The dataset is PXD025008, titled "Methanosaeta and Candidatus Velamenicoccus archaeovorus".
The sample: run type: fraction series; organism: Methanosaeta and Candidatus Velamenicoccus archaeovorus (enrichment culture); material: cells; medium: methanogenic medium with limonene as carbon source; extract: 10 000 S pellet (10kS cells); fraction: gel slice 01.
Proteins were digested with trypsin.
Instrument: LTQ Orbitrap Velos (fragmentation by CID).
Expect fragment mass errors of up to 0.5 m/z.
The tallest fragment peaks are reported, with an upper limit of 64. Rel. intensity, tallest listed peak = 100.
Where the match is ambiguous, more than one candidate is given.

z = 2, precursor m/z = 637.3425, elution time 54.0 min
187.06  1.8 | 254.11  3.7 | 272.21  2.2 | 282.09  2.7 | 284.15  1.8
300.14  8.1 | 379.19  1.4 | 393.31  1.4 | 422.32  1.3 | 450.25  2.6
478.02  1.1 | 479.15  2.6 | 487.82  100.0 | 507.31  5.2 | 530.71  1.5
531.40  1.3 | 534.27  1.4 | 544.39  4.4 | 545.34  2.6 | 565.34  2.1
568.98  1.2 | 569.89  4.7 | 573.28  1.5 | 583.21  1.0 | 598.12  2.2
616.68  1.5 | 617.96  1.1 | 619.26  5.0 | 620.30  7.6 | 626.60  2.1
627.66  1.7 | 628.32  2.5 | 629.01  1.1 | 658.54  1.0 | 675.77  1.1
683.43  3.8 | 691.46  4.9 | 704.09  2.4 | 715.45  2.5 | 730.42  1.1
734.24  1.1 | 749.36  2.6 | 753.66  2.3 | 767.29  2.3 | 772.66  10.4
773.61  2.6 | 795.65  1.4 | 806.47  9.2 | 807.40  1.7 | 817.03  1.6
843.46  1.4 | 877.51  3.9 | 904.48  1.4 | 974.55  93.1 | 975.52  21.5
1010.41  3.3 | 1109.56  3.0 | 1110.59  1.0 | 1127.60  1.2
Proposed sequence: EGIPADAINFVK
Confidence: 99%
Alternative assignments: nothing close
Elemental formula: C58H92N14O18 | Calculated mass: 1272.6714 Da | Explained intensity: 77% | Backbone bonds with an ion: 8 of 11 | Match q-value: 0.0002 | Observed mass: 1272.670 Da | Order not fixed by the main ion series: E1-G2, F10-K12
What each peak is:
187.06  1.8 "?" | 254.11  3.7 "?" | 272.21  2.2 "a3" | 282.09  2.7 "b3-H2O" | 284.15  1.8 "?"
300.14  8.1 "b3" | 379.19  1.4 "?" | 393.31  1.4 "y3" | 422.32  1.3 "?" | 450.25  2.6 "b5-H2O"
478.02  1.1 "?" | 479.15  2.6 "?" | 487.82  100.0 "y9^2" | 507.31  5.2 "y4" | 530.71  1.5 "?"
531.40  1.3 "?" | 534.27  1.4 "?" | 544.39  4.4 "y10^2" | 545.34  2.6 "?" | 565.34  2.1 "b6-H2O"
568.98  1.2 "?" | 569.89  4.7 "?" | 573.28  1.5 "?" | 583.21  1.0 "?" | 598.12  2.2 "?"
616.68  1.5 "?" | 617.96  1.1 "?" | 619.26  5.0 "?" | 620.30  7.6 "y5" | 626.60  2.1 "?"
627.66  1.7 "?" | 628.32  2.5 "parent-H2O^2" | 629.01  1.1 "?" | 658.54  1.0 "?" | 675.77  1.1 "?"
683.43  3.8 "?" | 691.46  4.9 "y6" | 704.09  2.4 "?" | 715.45  2.5 "?" | 730.42  1.1 "?"
734.24  1.1 "?" | 749.36  2.6 "b8-H2O" | 753.66  2.3 "?" | 767.29  2.3 "b8" | 772.66  10.4 "?"
773.61  2.6 "?" | 795.65  1.4 "?" | 806.47  9.2 "y7" | 807.40  1.7 "y7 13C" | 817.03  1.6 "?"
843.46  1.4 "?" | 877.51  3.9 "y8" | 904.48  1.4 "?" | 974.55  93.1 "y9" | 975.52  21.5 "y9 13C"
1010.41  3.3 "?" | 1109.56  3.0 "b11-H2O" | 1110.59  1.0 "?" | 1127.60  1.2 "?"